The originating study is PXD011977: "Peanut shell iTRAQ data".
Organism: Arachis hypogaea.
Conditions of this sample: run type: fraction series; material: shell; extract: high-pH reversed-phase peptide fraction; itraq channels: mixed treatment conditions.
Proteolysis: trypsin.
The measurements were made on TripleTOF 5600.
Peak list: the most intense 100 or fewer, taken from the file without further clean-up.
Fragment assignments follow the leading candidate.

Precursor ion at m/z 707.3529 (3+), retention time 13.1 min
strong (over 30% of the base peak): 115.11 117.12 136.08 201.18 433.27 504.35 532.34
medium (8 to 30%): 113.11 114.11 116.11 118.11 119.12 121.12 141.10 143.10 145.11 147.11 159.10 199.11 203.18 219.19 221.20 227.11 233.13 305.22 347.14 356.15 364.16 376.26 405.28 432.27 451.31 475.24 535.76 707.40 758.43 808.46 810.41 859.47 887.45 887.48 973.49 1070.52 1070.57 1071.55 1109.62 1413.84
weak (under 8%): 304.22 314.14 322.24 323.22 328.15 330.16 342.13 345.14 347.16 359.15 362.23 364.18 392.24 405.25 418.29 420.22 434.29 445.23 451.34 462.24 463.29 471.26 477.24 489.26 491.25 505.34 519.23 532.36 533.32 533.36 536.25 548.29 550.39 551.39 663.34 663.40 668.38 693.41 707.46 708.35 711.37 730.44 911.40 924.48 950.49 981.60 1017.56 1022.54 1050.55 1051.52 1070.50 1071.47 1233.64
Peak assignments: y4+ (810.41); y5+ (973.49); y6+ (1070.52); y6++ (535.76); b1+ (433.27); b2+ (532.34); b4+ (758.43); b5+ (887.48); b6+ (1050.55); a1+ (405.28); a2+ (504.35); a4+ (730.44); a6+ (1022.54); immonium Y (136.08); reporter ion (113.11); reporter ion (114.11); reporter ion (115.11); reporter ion (116.11); reporter ion (117.12); reporter ion (118.11); reporter ion (119.12); reporter ion (121.12)
Best match: (itraq8)-QVPEEYPYK(itraq8)DDE, confident
Chemical formula: C81[13C]14H142N20[15N]2O32; Calculated monoisotopic mass: 2119.0571 Da; Mass error: -9.5 ppm; Intensity explained: 44%; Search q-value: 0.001; Neutral mass: 2119.037 Da